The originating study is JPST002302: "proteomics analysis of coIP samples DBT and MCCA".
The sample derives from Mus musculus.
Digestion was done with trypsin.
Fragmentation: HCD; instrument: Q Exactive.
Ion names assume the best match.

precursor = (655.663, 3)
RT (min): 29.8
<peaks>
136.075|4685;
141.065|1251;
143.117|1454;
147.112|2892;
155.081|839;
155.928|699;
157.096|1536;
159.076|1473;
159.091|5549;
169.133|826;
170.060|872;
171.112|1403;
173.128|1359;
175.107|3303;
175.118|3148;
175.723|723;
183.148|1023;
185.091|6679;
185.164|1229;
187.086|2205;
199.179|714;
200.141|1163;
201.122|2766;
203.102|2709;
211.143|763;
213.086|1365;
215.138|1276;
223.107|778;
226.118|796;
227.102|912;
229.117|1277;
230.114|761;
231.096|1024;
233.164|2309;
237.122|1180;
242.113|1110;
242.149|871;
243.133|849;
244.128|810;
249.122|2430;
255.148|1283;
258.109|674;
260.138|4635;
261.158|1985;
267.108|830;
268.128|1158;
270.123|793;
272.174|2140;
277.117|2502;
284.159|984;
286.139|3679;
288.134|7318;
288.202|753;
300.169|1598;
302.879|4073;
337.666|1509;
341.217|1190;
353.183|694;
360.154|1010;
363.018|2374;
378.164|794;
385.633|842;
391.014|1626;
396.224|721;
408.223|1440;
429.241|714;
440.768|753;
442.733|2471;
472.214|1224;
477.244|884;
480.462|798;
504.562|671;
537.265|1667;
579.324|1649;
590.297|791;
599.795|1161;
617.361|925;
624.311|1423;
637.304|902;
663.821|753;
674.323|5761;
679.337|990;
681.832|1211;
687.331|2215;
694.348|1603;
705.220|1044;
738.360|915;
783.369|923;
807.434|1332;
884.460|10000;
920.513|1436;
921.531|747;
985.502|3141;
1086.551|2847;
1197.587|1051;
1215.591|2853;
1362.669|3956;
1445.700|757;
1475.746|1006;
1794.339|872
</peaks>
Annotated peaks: y1 +K (147.11) | y2 +N (261.16) | y3 +F (408.22) | y4 +E (537.27) | y5 +H (674.32) | y5^2 (337.67) | y7 +PI (884.46) | y7^2 (442.73) | y8 +T (985.50) | y9 +T (1086.55) | y10 +E (1215.59) | y11 +F (1362.67) | y11^2 (681.83) | y12 +L (1475.75) | b2 +TT (203.10) | y2-17 (244.13) | y10-18 (1197.59) | y10-17^2 (599.80) | b2-18 (185.09) | b3-18 (286.14) | b4-18 (472.21) | a2 (175.11) | FET-18 internal (360.15) | FET internal (378.16) | PIHE internal (477.24) | PIHEF internal (624.31) | W immonium (159.09)
Top candidate: TTTWLFETTPIHEFNK (confidence 99%)
Molecular formula: C92H133N21O27 | Share of listed intensity explained: 41% | Cleavages seen: 12 of 15 | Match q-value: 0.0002 | Stretches of unproven order: T3-W4, P10-I11